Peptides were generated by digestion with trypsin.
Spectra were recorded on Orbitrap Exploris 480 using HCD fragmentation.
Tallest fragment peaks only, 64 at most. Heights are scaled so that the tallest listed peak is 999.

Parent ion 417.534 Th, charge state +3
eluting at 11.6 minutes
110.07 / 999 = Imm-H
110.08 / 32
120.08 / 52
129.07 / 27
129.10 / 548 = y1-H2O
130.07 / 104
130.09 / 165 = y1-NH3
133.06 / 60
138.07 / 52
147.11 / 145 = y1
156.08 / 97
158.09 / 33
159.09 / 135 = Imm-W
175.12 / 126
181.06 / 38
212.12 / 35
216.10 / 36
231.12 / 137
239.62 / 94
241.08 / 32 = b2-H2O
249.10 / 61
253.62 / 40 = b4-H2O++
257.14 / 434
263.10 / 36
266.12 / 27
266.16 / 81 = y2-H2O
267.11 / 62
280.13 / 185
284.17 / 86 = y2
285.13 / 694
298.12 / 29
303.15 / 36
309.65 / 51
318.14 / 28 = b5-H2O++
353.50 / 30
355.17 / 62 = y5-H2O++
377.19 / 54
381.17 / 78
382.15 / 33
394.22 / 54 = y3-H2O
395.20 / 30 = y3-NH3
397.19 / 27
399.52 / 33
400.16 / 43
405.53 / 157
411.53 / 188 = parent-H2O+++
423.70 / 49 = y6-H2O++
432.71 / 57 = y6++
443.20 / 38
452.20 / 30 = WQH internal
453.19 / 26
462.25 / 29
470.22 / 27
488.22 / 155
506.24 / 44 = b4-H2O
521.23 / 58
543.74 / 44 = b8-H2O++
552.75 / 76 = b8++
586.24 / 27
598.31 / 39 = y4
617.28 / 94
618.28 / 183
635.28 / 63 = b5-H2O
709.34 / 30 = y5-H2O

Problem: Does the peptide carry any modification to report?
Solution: None to report.

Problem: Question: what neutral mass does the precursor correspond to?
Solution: First m/z − 1.00728, then × 3: 1249.580 Da.

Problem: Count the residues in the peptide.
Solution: A total of 9 residues.

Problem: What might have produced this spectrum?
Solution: {"EEKHEWQHK": "firm, 99%"}

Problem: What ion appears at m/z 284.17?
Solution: That's y2 at m/z 284.17, in other words the last 2 residues (HK), charge 1+.

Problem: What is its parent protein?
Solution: Beta-conglycinin alpha' subunit (CG-1, P11827, Glycine max), residues 157 to 165 (not unique: other genes encoding it, 3).

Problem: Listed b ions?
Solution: b8.

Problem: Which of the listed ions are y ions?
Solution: y1, y2, y4 and y6.